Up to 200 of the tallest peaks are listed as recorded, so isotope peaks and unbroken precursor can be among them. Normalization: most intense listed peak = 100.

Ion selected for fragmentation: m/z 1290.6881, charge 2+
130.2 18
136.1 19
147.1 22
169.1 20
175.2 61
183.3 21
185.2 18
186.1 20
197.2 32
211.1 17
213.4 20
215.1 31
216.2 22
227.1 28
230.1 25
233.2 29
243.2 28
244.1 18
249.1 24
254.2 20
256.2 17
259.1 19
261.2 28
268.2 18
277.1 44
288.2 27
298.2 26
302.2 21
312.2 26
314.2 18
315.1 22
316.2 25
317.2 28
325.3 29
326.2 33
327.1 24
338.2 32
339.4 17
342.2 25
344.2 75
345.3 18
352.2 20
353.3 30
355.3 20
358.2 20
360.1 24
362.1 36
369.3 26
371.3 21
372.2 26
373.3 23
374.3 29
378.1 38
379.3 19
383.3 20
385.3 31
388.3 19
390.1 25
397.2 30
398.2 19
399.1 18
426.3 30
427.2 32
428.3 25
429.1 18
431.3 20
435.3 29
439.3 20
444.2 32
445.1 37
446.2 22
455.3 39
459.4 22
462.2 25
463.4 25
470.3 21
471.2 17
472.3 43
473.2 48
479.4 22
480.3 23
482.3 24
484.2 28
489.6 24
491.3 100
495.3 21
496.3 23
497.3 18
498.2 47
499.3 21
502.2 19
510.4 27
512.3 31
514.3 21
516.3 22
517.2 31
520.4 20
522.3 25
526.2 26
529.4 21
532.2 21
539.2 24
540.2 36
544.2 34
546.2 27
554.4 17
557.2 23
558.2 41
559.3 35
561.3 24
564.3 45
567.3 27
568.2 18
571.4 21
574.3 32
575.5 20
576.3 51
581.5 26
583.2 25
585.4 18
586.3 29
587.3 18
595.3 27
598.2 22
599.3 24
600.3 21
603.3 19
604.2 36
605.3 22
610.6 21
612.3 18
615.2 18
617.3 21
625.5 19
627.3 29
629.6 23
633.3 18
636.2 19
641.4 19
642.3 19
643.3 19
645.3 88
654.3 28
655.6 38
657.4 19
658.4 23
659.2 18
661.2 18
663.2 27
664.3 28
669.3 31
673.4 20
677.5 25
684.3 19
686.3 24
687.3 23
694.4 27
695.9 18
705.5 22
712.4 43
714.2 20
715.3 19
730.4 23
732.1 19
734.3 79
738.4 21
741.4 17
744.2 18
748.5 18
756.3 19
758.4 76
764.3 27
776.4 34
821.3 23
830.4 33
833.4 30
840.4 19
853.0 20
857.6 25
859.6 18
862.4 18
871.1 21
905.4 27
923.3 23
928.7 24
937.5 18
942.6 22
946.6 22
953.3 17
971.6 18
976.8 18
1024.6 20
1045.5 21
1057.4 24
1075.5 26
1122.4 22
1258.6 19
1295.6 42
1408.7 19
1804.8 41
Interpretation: LTEM[Oxidation]ITAPVEALGYELVGIEFIR
Estimated confidence: 99%
Runners-up: n/a
Calculated mass: 2579.3557 Da; Precursor error: +2.3 ppm; Share of listed intensity explained: 19%; Backbone bonds with an ion: 17 of 22; Measured neutral mass: 2579.362 Da
Assigned peaks:
y1 175.2
y2 288.2
y3 435.3
y4 564.3
y5 677.5
y6 734.3
y7 833.4
y8 946.6
y9 1075.5
y11 1295.6
y12 1408.7
y16 1804.8
b2 215.1
b3 344.2
b4 491.3
b5 604.2
b6 705.5
b7 776.4
b2-18 197.2
b3-18 326.2
b4-18 473.2
b5-18 586.3
b7-18 758.4
a3 316.2
imm Y 136.1

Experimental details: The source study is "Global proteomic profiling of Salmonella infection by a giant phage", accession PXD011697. Sample details: organism: Salmonella enterica serovar Typhimurium; material: cells; medium: M9CA medium with glucose. Proteolysis was carried out with trypsin. Acquired on Orbitrap Fusion Lumos. Fragment m/z values are accurate only to about 0.5.